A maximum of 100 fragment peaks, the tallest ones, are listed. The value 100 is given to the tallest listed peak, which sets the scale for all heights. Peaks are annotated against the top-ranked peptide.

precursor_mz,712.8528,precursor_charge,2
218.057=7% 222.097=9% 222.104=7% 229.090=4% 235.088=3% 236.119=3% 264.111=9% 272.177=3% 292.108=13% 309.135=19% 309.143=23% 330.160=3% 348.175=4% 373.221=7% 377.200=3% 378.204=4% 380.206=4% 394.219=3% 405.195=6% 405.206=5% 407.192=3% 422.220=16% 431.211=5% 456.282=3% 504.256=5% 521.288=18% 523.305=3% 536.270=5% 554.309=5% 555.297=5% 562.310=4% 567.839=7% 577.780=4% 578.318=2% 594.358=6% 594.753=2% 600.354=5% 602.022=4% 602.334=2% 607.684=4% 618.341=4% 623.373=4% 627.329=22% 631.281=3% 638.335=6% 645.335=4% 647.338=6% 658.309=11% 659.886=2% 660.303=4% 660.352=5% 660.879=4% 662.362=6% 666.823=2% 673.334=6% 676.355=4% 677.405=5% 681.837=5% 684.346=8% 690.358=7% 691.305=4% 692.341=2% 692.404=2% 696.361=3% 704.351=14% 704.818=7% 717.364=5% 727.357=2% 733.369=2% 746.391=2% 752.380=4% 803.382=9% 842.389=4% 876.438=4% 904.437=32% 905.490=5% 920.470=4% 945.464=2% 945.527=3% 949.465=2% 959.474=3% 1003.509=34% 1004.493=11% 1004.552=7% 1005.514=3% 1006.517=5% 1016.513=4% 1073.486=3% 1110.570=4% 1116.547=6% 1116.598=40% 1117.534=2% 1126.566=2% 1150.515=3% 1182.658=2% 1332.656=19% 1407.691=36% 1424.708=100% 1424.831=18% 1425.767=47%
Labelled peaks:
272.177	y2
373.221	y3
803.382	y6
904.437	y7
1003.509	y8
1116.547	y9
627.329	y10^2+
309.135	b2
422.220	b3
521.288	b4
292.108	b2-17
405.195	b3-17
504.256	b4-17
733.369	b6-18
394.219	a3
704.351	prec-17^2+
1424.708	prec
Call: [Carbamidomethyl]-NHIVTEWDTPR, low, 50% / NH[Carbamidomethyl]IVTEWDTPR, very low, 25%
Measured neutral mass: 1423.691 Da

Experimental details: Taxonomy: Arabidopsis thaliana. The sample: material: seedlings; time: 10 days; extract: anti-GFP immunoprecipitation. Cleaved with trypsin. How were the spectra acquired? On timsTOF Pro, using CID.